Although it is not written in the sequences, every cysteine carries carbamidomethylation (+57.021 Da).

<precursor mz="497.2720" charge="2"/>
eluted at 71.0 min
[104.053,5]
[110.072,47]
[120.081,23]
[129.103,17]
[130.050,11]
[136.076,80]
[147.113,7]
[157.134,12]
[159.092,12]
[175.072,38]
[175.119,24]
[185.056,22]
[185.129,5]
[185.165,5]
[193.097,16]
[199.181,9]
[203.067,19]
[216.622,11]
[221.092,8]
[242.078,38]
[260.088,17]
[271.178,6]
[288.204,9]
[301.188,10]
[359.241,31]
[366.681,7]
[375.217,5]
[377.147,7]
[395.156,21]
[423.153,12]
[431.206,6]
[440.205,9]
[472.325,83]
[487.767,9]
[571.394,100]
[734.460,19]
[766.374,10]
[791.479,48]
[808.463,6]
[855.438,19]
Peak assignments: y1+ (175.119) | y2+ (288.204) | y3+ (359.241) | y4+ (472.325) | y5+ (571.394) | y6+ (734.460) | y7+ (791.479) | b2+ (203.067) | b3+ (260.088) | b4+ (423.153) | y2-NH3+ (271.178) | b2-H2O+ (185.056) | b3-H2O+ (242.078) | a2+ (175.072) | a4+ (395.156) | internal IA-CO (157.134) | internal IA (185.129) | internal GY-CO (193.097) | internal GY (221.092) | Imm-Y (136.076)
Match: DSGYVIALR - almost certain
Calculated monoisotopic mass: 992.5291 Da; Error: +0.4 ppm; Matched intensity: 72%; Bonds covered: 7 of 8; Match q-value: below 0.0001; Protein: Myosin XVB (Myo15b, I7HPW8); Position in protein: 2430-2438; Species: Mus musculus; Observed mass: 992.529 Da

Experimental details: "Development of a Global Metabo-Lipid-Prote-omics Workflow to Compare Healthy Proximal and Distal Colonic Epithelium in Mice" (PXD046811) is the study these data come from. Sampled organism(s): Mus musculus. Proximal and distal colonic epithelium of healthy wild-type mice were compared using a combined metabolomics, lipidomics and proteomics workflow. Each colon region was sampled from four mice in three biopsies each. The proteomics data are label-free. Conditions of this sample: genotype: wild type; health: healthy. The sample was digested using trypsin. Peptides were fragmented with HCD and the spectra were recorded on Q Exactive HF-X.